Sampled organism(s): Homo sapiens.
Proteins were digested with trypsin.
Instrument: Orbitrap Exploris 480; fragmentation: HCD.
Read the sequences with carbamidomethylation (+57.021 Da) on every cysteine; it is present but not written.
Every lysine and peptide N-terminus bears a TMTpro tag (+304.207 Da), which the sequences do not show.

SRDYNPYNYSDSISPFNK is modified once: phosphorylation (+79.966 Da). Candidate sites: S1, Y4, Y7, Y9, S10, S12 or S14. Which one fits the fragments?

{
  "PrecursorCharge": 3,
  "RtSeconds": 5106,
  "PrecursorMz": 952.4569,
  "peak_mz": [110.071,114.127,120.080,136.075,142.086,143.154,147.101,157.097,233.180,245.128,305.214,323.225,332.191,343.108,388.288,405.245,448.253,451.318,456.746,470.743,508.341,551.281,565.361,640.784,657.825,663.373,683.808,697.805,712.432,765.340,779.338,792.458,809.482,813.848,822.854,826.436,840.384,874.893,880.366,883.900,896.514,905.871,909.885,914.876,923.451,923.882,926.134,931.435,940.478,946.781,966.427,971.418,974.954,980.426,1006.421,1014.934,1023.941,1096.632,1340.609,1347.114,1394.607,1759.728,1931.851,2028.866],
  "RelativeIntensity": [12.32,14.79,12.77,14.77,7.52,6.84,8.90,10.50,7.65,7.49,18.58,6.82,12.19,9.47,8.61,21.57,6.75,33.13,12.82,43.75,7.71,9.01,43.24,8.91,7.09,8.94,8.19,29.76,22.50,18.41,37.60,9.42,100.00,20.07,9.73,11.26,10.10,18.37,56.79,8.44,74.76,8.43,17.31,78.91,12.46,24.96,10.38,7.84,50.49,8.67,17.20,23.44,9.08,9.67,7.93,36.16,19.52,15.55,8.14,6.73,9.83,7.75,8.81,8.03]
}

There is a fit between b7^2+ at 640.784, b8^2+ at 697.805 and b8 at 1394.607 and Y7, and none between b7^2+ at 640.784, b8^2+ at 697.805 and b8 at 1394.607 and Y9. The observation of b5^2+ at 470.743, b4 at 826.436 and b5 at 940.478 is consistent with Y7 and inconsistent with Y4. b8^2+ at 697.805, b9^2+ at 779.338 and b8 at 1394.607 can be explained by Y7 but not by S10. Localized to Y7: SRDYNPY[Phospho]NYSDSISPFNK.

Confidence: almost certain, 98%
Peak identities:
809.482 y4
914.876 b12-H2O^2+
896.514 y5
880.366 b11^2+
940.478 b5
470.743 b5^2+
565.361 y2
779.338 b9^2+
1014.934 b14-H2O^2+
451.318 y1
697.805 b8^2+
923.882 b12^2+
971.418 b13-H2O^2+
712.432 y3
405.245 y4^2+
813.848 b10-H2O^2+
1023.941 b14^2+
305.214 tag ion
1096.632 y7
136.075 imm. Y
120.080 imm. F
923.451 b5-NH3
332.191 b3^2+
826.436 b4
1394.607 b8
822.854 b10^2+
980.426 b13^2+
792.458 y4-NH3
663.373 b3
640.784 b7^2+
946.781 parent-NH3^3+
2028.866 b14-H2O
1759.728 b11
245.128 PF internal